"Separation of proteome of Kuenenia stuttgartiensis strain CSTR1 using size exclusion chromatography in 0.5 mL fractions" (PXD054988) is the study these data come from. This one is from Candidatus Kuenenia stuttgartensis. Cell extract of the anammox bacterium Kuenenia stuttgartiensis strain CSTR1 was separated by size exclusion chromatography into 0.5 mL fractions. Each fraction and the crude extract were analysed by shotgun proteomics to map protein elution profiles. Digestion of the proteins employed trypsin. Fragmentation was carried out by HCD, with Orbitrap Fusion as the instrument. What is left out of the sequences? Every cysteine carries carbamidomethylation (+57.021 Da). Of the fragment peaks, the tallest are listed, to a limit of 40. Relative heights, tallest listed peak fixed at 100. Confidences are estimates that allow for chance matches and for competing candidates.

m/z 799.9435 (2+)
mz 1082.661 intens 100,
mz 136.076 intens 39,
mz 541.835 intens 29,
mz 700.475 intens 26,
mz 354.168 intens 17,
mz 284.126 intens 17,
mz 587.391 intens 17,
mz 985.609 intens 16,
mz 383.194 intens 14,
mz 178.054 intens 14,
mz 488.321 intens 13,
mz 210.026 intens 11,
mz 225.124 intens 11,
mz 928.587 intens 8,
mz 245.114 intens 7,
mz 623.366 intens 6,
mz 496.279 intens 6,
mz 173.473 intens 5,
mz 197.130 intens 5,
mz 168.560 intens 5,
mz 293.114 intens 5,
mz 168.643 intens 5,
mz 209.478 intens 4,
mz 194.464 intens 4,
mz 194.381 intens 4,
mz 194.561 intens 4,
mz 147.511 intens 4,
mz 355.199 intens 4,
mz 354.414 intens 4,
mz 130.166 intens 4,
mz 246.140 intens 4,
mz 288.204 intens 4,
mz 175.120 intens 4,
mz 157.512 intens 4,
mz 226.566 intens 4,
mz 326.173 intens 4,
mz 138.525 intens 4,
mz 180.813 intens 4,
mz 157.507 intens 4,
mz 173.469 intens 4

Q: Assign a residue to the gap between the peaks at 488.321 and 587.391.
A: Difference 99.070, in line with valine (V) (residue mass 99.068).

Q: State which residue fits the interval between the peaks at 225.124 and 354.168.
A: The two peaks differ by 129.044; this matches glutamate (E), residue mass 129.043.

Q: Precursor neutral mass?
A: First m/z − 1.00728, then × 2: 1597.872 Da.

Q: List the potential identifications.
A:
- [Gln->pyro-Glu]-QLEYPGEVIVTVIR | firm

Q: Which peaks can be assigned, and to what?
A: 136.076 -> imm Y; 175.120 -> y1; 197.130 -> a2; 225.124 -> b2; 284.126 -> PGE internal; 288.204 -> y2; 293.114 -> EY internal; 326.173 -> a3; 354.168 -> b3; 383.194 -> PGEV internal; 488.321 -> y4; 496.279 -> PGEVI internal; 541.835 -> y10 2+; 587.391 -> y5; 623.366 -> y11 2+; 700.475 -> y6; 928.587 -> y8; 985.609 -> y9; 1082.661 -> y10